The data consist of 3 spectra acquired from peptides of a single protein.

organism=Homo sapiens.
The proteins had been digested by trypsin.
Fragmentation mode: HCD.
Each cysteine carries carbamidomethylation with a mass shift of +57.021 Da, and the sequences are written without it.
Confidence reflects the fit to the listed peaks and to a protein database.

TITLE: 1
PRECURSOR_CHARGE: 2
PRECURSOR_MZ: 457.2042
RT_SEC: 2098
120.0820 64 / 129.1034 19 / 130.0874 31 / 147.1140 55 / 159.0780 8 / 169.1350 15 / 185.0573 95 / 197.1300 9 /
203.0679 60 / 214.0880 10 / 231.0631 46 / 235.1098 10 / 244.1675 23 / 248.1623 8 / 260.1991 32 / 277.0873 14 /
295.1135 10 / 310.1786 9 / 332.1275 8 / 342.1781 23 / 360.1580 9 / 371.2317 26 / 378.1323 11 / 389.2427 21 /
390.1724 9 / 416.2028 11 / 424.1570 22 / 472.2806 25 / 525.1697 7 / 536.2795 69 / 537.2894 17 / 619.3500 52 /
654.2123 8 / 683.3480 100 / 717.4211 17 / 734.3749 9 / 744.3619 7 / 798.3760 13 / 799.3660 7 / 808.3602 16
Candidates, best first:
1) DDFM[+15.9949]EIK	99%
Ions assigned: 120.08 imm F; 129.10 y1-H2O; 130.09 y1-NH3; 147.11 y1; 203.07 a2; 231.06 b2; 260.20 y2; 277.09 M[+15.9949]E internal; 295.11 FM[+15.9949] internal; 310.18 y5-CH4SO++; 342.18 y5++; 371.23 y3-H2O; 378.13 b3; 389.24 y3; 390.17 M[+15.9949]EI internal; 424.16 FM[+15.9949]E internal; 472.28 y4-CH4SO; 525.17 b4; 536.28 y4; 619.35 y5-CH4SO; 654.21 b5; 683.35 y5; 734.37 y6-CH4SO; 798.38 y6

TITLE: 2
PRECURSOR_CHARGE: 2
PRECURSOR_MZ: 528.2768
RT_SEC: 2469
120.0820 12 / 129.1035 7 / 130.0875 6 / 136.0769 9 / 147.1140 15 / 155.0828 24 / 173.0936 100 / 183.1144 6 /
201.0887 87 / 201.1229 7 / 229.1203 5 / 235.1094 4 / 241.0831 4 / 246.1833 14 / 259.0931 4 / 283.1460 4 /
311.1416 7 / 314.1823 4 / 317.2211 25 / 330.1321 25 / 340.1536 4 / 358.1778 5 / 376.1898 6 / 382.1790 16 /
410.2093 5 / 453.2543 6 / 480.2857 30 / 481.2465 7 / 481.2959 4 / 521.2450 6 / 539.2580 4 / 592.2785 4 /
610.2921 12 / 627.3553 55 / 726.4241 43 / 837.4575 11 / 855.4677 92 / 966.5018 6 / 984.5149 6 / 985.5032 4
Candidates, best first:
1) AEEVFYAVK	99%
Ions assigned: 120.08 imm F; 129.10 y1-H2O; 130.09 y1-NH3; 136.08 imm Y; 147.11 y1; 173.09 a2; 201.09 b2; 201.12 EV-CO internal; 229.12 EV internal; 235.11 YA internal; 241.08 EE-H2O internal; 246.18 y2; 259.09 EE internal; 283.15 FY-CO internal; 311.14 FY internal; 314.18 y5++; 317.22 y3; 330.13 b3; 358.18 EVF-H2O internal; 376.19 EVF internal; 382.18 FYA internal; 410.21 VFY internal; 480.29 y4; 481.25 VFYA internal; 539.26 EVFY internal; 627.36 y5; 726.42 y6; 837.46 y7-H2O; 855.47 y7; 966.50 y8-H2O; 984.51 y8

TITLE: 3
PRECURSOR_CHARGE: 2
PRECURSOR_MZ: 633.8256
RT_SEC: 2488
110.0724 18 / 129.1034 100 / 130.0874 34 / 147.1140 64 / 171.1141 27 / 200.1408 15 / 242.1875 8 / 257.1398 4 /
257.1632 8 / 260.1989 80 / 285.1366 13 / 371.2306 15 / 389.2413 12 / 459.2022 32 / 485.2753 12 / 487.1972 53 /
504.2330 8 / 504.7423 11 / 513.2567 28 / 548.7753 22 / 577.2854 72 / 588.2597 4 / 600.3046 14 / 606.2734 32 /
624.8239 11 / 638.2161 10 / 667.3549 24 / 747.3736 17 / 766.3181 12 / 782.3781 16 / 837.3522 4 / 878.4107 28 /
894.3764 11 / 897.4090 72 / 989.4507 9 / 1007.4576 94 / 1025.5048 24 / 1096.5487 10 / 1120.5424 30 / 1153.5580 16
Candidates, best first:
1) LGAKDDFMEIK	99%
Ions assigned: 129.10 y1-H2O; 130.09 y1-NH3; 147.11 y1; 171.11 b2; 200.14 AK internal; 242.19 y2-H2O; 257.16 GAK internal; 260.20 y2; 371.23 y3-H2O; 389.24 y3; 485.28 b5; 504.23 b9++; 504.74 y8-NH3++; 513.26 y8++; 548.78 y9++; 577.29 y10++; 600.30 b6; 624.82 precursor-H2O++; 667.35 y5; 747.37 b7; 782.38 y6; 878.41 b8; 897.41 y7; 989.45 b9-H2O; 1007.46 b9; 1025.50 y8; 1096.55 y9; 1120.54 b10; 1153.56 y10

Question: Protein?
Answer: Serine/threonine-protein kinase Sgk1 (SGK1, O00141).

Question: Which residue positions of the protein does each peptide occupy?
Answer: AEEVFYAVK (119-127), LGAKDDFMEIK (340-350), DDFMEIK (344-350).

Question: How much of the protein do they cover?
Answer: 5% of the sequence (20 out of 431 residues).